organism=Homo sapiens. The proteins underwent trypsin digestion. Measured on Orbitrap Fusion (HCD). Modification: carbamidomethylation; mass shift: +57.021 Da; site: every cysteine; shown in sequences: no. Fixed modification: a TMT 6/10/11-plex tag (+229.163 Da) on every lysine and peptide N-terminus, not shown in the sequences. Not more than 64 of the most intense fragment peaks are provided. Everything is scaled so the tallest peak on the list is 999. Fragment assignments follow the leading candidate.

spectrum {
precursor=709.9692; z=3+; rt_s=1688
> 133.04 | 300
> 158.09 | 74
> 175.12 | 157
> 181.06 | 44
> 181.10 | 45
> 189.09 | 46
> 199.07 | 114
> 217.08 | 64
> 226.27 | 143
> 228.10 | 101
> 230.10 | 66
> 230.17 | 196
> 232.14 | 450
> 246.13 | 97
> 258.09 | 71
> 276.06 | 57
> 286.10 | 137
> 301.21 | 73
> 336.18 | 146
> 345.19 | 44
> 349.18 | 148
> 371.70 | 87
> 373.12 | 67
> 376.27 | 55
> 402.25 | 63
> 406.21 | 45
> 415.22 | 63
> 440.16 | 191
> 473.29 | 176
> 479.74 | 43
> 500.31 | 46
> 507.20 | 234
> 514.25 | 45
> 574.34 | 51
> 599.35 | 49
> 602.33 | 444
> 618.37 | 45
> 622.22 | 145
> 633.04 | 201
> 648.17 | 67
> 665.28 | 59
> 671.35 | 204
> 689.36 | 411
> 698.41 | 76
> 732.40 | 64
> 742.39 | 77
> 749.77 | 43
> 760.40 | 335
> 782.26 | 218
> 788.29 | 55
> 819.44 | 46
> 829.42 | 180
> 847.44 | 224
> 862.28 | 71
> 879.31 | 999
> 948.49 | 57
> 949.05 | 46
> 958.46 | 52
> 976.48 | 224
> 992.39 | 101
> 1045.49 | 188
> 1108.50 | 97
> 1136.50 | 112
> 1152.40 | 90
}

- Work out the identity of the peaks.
  133.04  immonium C(cam)
158.09  y1-NH3
175.12  y1
189.09  int(ES-CO)
199.07  int(ES-H2O)
217.08  int(ES)
230.10  int(PC-CO)
230.17  whole tag
232.14  y2
258.09  int(PC)
276.06  int(CD)
301.21  b1
373.12  int(PCD)
402.25  b2
440.16  y7++
473.29  b3
507.20  y4
574.34  a4
602.33  b4
622.22  y5
648.17  int(PCDCN[Deamidated])
671.35  b5-H2O
689.36  b5
732.40  a6
742.39  b6-H2O
760.40  b6
782.26  y6
819.44  a7
829.42  b7-H2O
847.44  b7
862.28  y7-NH3
879.31  y7
958.46  b8-H2O
976.48  b8
992.39  y8
1136.50  b9

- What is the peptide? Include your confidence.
  ATAESASECLPCDCN[Deamidated]GR
Match probability: 99%
Also possible: none found

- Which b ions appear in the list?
  b1, b2, b3, b4, b5, b6, b7, b8 and b9.

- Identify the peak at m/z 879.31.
  That peak, m/z 879.31, is y7: the last 7 residues (PCDCNGR), charge 1+.

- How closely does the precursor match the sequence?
  A theoretical m/z of 709.9696 puts the error at -0.6 ppm.

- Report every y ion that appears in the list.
  y1, y2, y4, y5, y6, y7 and y8.